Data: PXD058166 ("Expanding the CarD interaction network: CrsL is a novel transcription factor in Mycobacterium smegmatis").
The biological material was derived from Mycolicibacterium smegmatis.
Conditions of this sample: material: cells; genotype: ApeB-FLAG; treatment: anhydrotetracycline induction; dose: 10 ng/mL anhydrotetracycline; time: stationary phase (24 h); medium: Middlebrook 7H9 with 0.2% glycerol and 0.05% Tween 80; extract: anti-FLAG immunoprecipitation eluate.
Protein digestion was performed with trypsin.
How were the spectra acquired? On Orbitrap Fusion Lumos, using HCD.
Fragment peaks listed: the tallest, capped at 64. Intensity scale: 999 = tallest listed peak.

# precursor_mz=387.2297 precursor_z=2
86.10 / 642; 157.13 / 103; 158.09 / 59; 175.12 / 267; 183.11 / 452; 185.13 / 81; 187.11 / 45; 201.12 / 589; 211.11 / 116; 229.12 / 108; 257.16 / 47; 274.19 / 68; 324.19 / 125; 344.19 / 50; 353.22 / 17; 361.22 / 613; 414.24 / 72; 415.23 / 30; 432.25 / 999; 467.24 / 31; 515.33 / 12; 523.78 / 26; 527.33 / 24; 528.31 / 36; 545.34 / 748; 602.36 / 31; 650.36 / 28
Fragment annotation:
y1 +R 175.12
y2 +V 274.19
y3 +S 361.22
y4 +A 432.25
y5 +L 545.34
b2 +EV 229.12
y1-NH3 158.09
y2-NH3 257.16
y3-NH3 344.19
y4-H2O 414.24
y4-NH3 415.23
y5-H2O 527.33
y5-NH3 528.31
b2-H2O 211.11
b3-H2O 324.19
a2 201.12
int LA-CO 157.13
int LA 185.13
int SV 187.11
imm L/I 86.10
Matches:
1. EVLASVR (99%)
Share of listed intensity explained: 89%
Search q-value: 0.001
Protein match: Diacylglycerol kinase catalytic region (MSMEI_1879, I7G5B6)
Position in protein: 182-188
Species: Mycolicibacterium smegmatis
Measured neutral mass: 772.445 Da
Order not shown by the fragments: E1-V2